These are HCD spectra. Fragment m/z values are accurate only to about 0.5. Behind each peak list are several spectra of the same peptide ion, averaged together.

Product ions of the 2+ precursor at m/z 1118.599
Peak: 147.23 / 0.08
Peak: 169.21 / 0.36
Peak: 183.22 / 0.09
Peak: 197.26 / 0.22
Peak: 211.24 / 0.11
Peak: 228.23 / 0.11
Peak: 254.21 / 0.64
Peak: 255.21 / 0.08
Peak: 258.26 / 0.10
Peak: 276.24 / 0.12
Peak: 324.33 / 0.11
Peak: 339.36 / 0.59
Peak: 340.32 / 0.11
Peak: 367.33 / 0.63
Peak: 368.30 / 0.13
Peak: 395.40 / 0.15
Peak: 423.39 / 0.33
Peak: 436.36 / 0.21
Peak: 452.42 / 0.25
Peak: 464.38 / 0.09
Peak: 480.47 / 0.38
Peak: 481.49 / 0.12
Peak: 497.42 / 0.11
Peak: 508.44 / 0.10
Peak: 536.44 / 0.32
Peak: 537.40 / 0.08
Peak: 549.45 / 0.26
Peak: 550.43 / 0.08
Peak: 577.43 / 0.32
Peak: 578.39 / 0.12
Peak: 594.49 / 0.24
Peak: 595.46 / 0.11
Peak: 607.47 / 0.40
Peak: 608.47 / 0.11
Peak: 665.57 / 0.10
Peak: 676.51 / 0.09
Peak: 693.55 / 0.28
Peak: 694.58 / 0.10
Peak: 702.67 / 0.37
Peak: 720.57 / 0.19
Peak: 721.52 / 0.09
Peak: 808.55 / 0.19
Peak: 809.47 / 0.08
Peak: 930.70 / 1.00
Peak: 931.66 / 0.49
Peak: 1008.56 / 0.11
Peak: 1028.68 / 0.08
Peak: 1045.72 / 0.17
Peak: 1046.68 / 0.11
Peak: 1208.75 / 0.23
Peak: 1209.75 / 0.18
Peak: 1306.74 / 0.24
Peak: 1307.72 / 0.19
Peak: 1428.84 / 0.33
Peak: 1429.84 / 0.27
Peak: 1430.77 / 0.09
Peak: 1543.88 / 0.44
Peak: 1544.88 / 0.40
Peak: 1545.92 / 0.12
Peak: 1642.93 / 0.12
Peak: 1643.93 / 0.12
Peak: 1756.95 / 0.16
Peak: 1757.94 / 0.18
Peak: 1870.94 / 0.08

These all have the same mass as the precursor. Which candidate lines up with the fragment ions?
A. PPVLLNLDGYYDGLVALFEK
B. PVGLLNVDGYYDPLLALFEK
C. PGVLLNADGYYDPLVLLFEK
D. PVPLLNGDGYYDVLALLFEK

B, i.e. PVGLLNVDGYYDPLLALFEK. The matched b and y ions number 6 for A, 22 for B, 11 for C and 8 for D.

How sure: 0.99
Fragment matches: 930.70 (y8), 254.21 (b3), 367.33 (b4), 339.36 (a4), 931.66 (y8 isotope), 1543.88 (y13), 1544.88 (y13 isotope), 607.47 (y5), 480.47 (b5), 169.21 (a2), 423.39 (y3), 1428.84 (y12), 536.44 (y4), 577.43 (b6-NH3), 693.55 (b7), 1429.84 (y12 isotope), 452.42 (a5), 594.49 (b6), 1306.74 (b12), 1208.75 (y10), 197.26 (b2), 808.55 (b8), 1307.72 (b12 isotope), 720.57 (y6), 1209.75 (y10 isotope), 1757.94 (y15 isotope), 1045.72 (y9), 1756.95 (y15), 368.30 (b4 isotope), 276.24 (y2), 1643.93 (y14 isotope), 481.49 (b5 isotope), 578.39 (b6-NH3 isotope), 1642.93 (y14), 608.47 (y5 isotope), 595.46 (b6 isotope), 1046.68 (y9 isotope), 694.58 (b7 isotope), 665.57 (a7), 258.26 (y2-H2O), 721.52 (y6 isotope), 676.51 (b7-NH3), 147.23 (y1), 809.47 (b8 isotope), 537.40 (y4 isotope)